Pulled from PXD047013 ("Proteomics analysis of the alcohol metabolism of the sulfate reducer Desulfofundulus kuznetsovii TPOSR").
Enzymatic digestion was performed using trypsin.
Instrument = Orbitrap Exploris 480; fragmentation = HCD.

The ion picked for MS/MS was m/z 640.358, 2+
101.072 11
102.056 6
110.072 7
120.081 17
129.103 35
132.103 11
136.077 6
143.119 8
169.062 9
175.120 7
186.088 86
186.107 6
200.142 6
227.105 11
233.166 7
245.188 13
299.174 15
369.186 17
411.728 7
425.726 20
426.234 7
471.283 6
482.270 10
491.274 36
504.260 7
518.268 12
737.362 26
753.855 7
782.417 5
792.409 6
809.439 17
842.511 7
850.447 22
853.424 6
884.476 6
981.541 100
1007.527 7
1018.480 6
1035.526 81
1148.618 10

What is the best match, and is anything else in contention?
- ANLPQREPEIL (0.99)

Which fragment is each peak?
101.072 (imm(Q)) | 102.056 (imm(E)) | 132.103 (y1) | 169.062 (b2-NH3) | 186.088 (b2) | 227.105 (int. EP) | 245.188 (y2) | 299.174 (b3) | 471.283 (y4) | 482.270 (y8-H2O(2+)) | 491.274 (y8(2+)) | 518.268 (b9(2+)) | 737.362 (int. PQREPE) | 792.409 (b7-NH3) | 809.439 (b7) | 884.476 (y7) | 981.541 (y8) | 1007.527 (a9) | 1035.526 (b9) | 1148.618 (b10)

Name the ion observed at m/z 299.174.
At m/z 299.174: b3, corresponding to the first 3 residues (ANL), charge 1+.

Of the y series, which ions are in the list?
y1, y2, y4, y7 and y8.